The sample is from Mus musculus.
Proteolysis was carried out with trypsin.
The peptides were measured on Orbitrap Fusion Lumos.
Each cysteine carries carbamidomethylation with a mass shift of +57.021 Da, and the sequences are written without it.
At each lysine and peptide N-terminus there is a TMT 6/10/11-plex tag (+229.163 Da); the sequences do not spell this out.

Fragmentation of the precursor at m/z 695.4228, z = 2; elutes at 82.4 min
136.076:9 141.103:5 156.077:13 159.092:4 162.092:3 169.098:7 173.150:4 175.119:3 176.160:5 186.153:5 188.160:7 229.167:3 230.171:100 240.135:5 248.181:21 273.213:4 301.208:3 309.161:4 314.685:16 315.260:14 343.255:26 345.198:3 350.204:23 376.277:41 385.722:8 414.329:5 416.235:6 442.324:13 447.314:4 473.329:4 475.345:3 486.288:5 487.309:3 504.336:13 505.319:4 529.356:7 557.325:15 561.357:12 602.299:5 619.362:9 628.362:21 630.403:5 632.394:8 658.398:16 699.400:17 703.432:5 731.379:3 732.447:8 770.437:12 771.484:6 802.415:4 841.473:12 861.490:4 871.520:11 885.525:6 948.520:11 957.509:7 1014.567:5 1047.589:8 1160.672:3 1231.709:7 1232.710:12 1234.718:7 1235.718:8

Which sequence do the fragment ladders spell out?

From precursor m/z 695.4228 and charge 2+, the neutral mass comes to 1388.831 Da.

Beginning at water plus a proton (19.018), read the y ions from the C-terminus:
y1 376.277: +357.259 = K(+229.16)
y2 505.319: +129.042 = E
y3 619.362: +114.043 = N
y4 732.447: +113.085 = L/I
y5 861.490: +129.043 = E
y6 948.520: +87.030 = S
y7 1047.589: +99.069 = V
Remaining mass between the last y ion and MH+: 342.25 = L/I with the terminal +229.16

The b ions, taken from the N-terminus, build up from a proton (1.007):
b1 343.255: +342.248 = L/I with the terminal +229.16
b2 442.324: +99.069 = V
b3 529.356: +87.032 = S
b4 658.398: +129.042 = E
b5 771.484: +113.086 = L/I
b6 885.525: +114.041 = N
b7 1014.567: +129.042 = E
End of the b ladder to MH+ - H2O: 357.26 = K(+229.16)

Matched to LVSELNEK, 1388.828 Da calc. The masses do not tell L from I, so that choice is not read from the ladders.

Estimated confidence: secure
Peak annotations: y1 = 376.28 | y2 = 505.32 | y3 = 619.36 | y4 = 732.45 | y5 = 861.49 | y6 = 948.52 | y7 = 1047.59 | b1 = 343.26 | b2 = 442.32 | b3 = 529.36 | b4 = 658.40 | b5 = 771.48 | b6 = 885.53 | b7 = 1014.57 | y2-H2O = 487.31 | a1 = 315.26 | a2 = 414.33 | a4 = 630.40 | whole tag = 230.17
Another precursor seems to contribute: GAGAAAAAALEEPAAAGQK, 3+, precursor 695.06. Ions: b4 = 486.29 | y2 = 504.34 | b5 = 557.33 | y3 = 561.36 | b6 = 628.36 | y4 = 632.39 | b7 = 699.40 | y5 = 703.43 | b8 = 770.44 | b9 = 841.47 | y7 = 871.52